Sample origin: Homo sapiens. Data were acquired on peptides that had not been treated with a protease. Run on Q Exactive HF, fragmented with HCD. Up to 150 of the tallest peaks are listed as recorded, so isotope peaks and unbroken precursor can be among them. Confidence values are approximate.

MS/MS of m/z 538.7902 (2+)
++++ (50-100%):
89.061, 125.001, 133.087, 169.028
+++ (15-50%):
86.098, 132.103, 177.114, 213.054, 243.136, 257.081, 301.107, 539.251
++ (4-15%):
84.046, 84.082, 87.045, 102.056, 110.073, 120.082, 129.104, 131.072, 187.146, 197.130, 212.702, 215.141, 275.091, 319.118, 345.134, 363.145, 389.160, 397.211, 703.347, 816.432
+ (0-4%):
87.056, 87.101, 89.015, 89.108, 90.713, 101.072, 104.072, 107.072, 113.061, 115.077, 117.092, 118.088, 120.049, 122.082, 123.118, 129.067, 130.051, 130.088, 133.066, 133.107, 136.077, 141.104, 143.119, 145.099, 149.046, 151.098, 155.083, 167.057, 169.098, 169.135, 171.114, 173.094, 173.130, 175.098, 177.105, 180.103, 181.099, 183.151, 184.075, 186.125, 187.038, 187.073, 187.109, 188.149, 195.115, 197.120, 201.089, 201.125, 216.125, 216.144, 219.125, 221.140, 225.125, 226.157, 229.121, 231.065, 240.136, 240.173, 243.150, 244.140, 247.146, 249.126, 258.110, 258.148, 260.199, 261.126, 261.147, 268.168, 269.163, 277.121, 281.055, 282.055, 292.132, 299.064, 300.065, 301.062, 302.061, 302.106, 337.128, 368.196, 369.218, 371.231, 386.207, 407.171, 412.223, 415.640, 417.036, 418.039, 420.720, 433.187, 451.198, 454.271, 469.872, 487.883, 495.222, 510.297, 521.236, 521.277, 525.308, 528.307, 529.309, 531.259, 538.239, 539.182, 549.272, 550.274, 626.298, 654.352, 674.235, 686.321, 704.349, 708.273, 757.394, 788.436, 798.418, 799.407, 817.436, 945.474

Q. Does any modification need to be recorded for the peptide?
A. The answer is no.

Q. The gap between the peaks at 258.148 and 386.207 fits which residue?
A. The match is glutamine (Q): gap 128.059, residue mass 128.059.

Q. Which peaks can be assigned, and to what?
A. y1 +I 132.103 | y2 +E 261.147 | y5 +PGI 528.307 | b2 +KE 258.148 | b3 +Q 386.207 | b4 +Y 549.272 | b6 +PG 703.347 | b7 +I 816.432 | b8 +E 945.474 | y2-H2O 243.136 | y5-H2O 510.297 | b2-H2O 240.136 | b3-H2O 368.196 | b4-H2O 531.259 | b6-NH3 686.321 | b7-H2O 798.418 | b7-NH3 799.407 | a4 521.277 | a7 788.436 | immonium E-H2O 84.046 | immonium K-NH3 84.082 | immonium L/I 86.098 | immonium Q 101.072 | immonium E 102.056 | immonium Y 136.077 | immonium L/I M+1 87.101 | y1 M+1 133.107 | y2-H2O M+1 244.140 | y5 M+1 529.309 | b4 M+1 550.274 | b6 M+1 704.349 | b7 M+1 817.436

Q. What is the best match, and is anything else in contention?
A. KEQYPGIEI, probability 99%

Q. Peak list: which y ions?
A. y1, y2 and y5.

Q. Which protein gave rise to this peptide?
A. Migration and invasion enhancer 1 (MIEN1, Q9BRT3), residues 47 to 55.

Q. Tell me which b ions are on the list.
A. b2, b3, b4, b6, b7 and b8.

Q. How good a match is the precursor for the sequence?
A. Calculated m/z 538.7848 implies an error of +10.1 ppm.